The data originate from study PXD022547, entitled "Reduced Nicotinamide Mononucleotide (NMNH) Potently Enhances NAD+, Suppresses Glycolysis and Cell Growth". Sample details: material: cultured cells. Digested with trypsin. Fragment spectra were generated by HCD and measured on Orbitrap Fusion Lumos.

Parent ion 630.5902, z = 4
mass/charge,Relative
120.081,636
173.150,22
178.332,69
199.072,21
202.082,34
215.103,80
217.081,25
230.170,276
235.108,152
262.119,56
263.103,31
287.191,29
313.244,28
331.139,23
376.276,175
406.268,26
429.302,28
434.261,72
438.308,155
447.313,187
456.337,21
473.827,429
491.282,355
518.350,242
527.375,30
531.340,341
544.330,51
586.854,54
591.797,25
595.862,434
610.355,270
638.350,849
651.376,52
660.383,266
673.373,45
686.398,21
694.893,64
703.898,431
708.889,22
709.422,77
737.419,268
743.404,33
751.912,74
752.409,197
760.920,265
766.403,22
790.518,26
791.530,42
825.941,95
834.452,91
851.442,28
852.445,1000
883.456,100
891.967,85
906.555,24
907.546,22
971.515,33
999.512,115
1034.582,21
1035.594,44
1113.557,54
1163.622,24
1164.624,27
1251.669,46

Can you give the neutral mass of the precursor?
The expression (m/z − 1.00728) × 4 evaluates to 2518.332 Da.

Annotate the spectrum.
immonium F 120.081
internal-SE-H2O 199.072
internal-NS 202.082
internal-VD 215.103
internal-SE 217.081
cleaved tag 230.170
internal-DF-CO 235.108
internal-FN 262.119
internal-DF 263.103
b1 287.191
y1 376.276
a2 406.268
y2-H2O 429.302
b2 434.261
y4^2 438.308
y2 447.313
y5^2 473.827
b3 491.282
y3 518.350
y6^2 531.340
internal-DAK[TMT6plex] 544.330
y7-H2O^2 586.854
y7^2 595.862
a4 610.355
b4 638.350
y8-H2O^2 651.376
y8^2 660.383
internal-EDAK[TMT6plex] 673.373
y9-H2O^2 694.893
y9^2 703.898
a5 709.422
b5 737.419
y10-H2O^2 751.912
y10-NH3^2 752.409
y10^2 760.920
y11-NH3^2 825.941
y11^2 834.452
b6 852.445
y12-NH3^2 883.456
y12^2 891.967
a7 971.515
b7 999.512
b8 1113.557

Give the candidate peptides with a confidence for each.
- [TMT6plex]-GFGFVDFNSEEDAK[TMT6plex]AAK[TMT6plex] - 0.99